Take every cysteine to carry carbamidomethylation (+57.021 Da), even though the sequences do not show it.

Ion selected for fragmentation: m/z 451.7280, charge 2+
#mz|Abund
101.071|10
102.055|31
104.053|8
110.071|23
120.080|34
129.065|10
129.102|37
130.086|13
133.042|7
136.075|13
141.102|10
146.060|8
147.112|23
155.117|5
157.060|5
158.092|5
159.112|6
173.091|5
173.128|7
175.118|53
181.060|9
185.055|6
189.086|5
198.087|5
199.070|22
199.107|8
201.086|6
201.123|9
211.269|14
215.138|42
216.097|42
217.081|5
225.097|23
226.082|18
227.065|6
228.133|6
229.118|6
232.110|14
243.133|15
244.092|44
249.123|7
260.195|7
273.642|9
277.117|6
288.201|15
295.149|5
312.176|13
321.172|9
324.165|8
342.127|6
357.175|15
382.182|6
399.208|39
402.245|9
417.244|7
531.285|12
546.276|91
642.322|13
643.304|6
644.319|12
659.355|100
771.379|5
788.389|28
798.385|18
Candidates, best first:
1. NELFSHR, probable, 95%
Monoisotopic mass: 901.4406 Da
Precursor error: +0.9 ppm
Intensity explained: 58%
Bond coverage: 5 of 6
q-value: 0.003
Observed mass: 901.441 Da
Peak annotations: 102.055 imm. E, 110.071 imm. H, 120.080 imm. F, 158.092 y1-NH3, 175.118 y1, 215.138 internal EL-CO, 216.097 a2, 225.097 internal SH, 226.082 b2-H2O, 227.065 b2-NH3, 243.133 internal EL, 244.092 b2, 273.642 y4++, 295.149 y2-NH3, 312.176 y2, 357.175 b3, 382.182 y3-NH3, 399.208 y3, 546.276 y4, 659.355 y5, 771.379 y6-NH3

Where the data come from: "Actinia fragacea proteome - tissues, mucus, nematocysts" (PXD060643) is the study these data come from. The sample derives from Actinia fragacea. Sample details: extract: SDT buffer protein extract, trypsin digest. The protease here was trypsin. Instrument | Q Exactive HF.